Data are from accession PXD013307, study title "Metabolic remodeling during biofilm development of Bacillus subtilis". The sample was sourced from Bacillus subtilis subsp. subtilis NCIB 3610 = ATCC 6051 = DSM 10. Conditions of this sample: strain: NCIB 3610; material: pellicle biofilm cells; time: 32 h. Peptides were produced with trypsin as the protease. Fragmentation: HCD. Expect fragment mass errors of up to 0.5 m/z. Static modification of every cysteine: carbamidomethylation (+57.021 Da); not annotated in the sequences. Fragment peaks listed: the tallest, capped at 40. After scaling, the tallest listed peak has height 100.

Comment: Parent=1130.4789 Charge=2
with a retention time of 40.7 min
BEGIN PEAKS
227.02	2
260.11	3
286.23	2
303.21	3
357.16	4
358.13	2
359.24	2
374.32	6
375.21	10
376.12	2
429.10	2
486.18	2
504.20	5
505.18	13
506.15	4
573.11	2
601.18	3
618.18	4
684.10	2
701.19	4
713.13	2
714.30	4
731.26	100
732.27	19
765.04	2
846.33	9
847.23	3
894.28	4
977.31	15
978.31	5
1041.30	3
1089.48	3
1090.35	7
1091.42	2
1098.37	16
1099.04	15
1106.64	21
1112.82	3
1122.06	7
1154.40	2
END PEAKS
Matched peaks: 303.21 (y2), 374.32 (y3), 505.18 (y4), 731.26 (y6), 846.33 (y7), 977.31 (y8), 260.11 (b2), 375.21 (b3), 504.20 (b4), 618.18 (b5), 894.28 (b7), 1041.30 (b8), 1154.40 (b9), 714.30 (y6-NH3), 1089.48 (y9-NH3), 486.18 (b4-H2O), 601.18 (b5-NH3), 376.12 (b3 M+1), 506.15 (y4 M+1), 732.27 (y6 M+1), 847.23 (y7 M+1), 978.31 (y8 M+1)
Peptide: KMDENM[Oxidation]EFLEMDPEMAQR (firm, 99%)
Molecular formula: C92H146N24O34S4
Error: +5.1 ppm
Backbone bonds with an ion: 13 of 17
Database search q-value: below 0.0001
Protein's organism: Bacillus subtilis